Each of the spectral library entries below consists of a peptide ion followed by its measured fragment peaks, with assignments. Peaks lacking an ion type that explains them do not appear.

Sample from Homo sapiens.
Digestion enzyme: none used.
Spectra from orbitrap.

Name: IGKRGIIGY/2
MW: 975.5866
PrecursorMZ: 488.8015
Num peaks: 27
84.082 1 Imm-K-NH3
86.097 100 Imm-L/I
136.076 19 Imm-Y
143.119 4 a2
171.113 10 b2
182.082 38 y1
186.125 2 int GK
221.092 1 y2-H2O
239.103 41 y2
352.188 4 y3
455.308 4 b4
479.798 1 precursor-H2O 2+
484.336 1 a5
512.331 8 b5
597.420 36 a6
608.391 3 b6-NH3
625.416 64 b6
678.395 5 y6
710.504 81 a7
721.473 1 b7-NH3
738.499 48 b7
767.524 15 a8
795.519 26 b8
806.487 8 y7
846.483 1 y8-NH3
863.511 48 y8
976.594 77 precursor
Conf.: very high, 99%

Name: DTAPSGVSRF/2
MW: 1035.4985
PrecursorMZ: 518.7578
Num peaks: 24
72.080 14 Imm-V
88.040 1 a1
120.081 5 Imm-F
129.103 9 int GV-CO
141.103 4 int AP-CO
157.097 6 int GV
159.113 5 int VS-CO
167.083 1 int PS-H2O
169.098 3 int AP
185.092 8 int PS
187.108 6 int VS
189.087 11 a2
199.071 51 b2-H2O
217.083 9 b2
242.114 4 int PSG
270.109 20 b3-H2O
409.219 8 y3
508.286 1 y4
565.311 22 y5
584.318 1 int PSGVSR
652.343 44 y6
731.386 2 y7-H2O
749.395 100 y7
820.437 9 y8
Conf.: very high, 99%

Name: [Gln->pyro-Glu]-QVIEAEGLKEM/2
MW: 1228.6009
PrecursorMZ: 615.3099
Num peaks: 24
86.095 100 Imm-L/I
102.055 13 Imm-E
104.053 7 Imm-M
150.058 22 y1
183.077 6 int EA-H2O
183.114 5 a2
201.086 4 int EA
215.139 8 int IE-CO
243.134 31 int IE
258.110 7 int AEG
261.090 21 y2-H2O
296.198 10 a3
299.206 4 int GLK
314.170 8 int IEA
324.193 35 b3
407.195 26 y3
428.249 5 int EGLK
453.236 29 b4
524.272 6 b5
577.299 20 y5
688.332 6 y6-H2O
706.345 7 y6
777.374 16 y7
906.425 11 y8
Conf.: very high, 99%

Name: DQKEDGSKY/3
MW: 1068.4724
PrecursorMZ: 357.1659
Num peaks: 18
84.045 21 Imm-E-H2O
84.082 63 Imm-K-NH3
88.040 100 a1
102.055 13 Imm-E
136.076 77 Imm-Y
182.082 36 y1
227.068 6 b2-NH3
244.093 10 b2
310.177 25 y2
397.209 17 y3
413.702 4 y7 2+
454.231 26 y4
484.208 8 b4-NH3
501.234 3 b4
569.258 11 y5
680.291 7 y6-H2O
698.301 8 y6
1069.477 6 precursor
Conf.: very high, 99%

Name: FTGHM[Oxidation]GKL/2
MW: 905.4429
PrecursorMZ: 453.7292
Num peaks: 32
74.061 2 Imm-T
84.082 5 Imm-K-NH3
86.097 25 Imm-L/I
110.072 6 Imm-H
120.081 100 Imm-F
132.102 9 y1
186.124 3 int GK
195.088 5 int GH
221.129 37 a2
231.113 4 b2-H2O
249.124 10 b2
260.199 2 y2
269.162 3 y5-CH4SO 2+
278.126 3 int TGH-H2O
288.136 3 b3-H2O
296.137 3 int TGH
301.161 2 y5 2+
317.219 2 y3
333.159 7 int M[Oxidation]GK
342.124 5 int GHM[Oxidation]
379.175 2 b7-H2O 2+
388.183 2 b7 2+
400.256 5 y4-CH4SO
464.254 9 y4
470.221 2 int HM[Oxidation]GK
537.319 2 y5-CH4SO
594.337 18 y6-CH4SO
601.315 4 y5
658.335 27 y6
695.385 14 y7-CH4SO
759.383 25 y7
906.453 8 precursor
Conf.: very high, 99%

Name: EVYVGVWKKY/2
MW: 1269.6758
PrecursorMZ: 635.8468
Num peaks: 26
102.056 5 a1
136.076 100 Imm-Y
159.092 23 Imm-W
182.081 5 y1
201.124 80 a2
211.108 11 b2-H2O
229.119 40 b2
235.145 34 int VY-CO
256.164 2 int VGV
257.197 12 int KK
263.139 8 int VY
310.177 26 y2
315.181 40 int WK
320.161 4 int YVG
343.175 4 int GVW
374.172 14 b3-H2O
392.182 22 b3
438.271 13 y3
442.247 5 int VGVW
443.276 8 int WKK
473.240 6 b4-H2O
530.261 5 b5-H2O
624.354 24 y4
780.438 46 y6
879.506 25 y7
1042.583 29 y8
Conf.: very high, 99%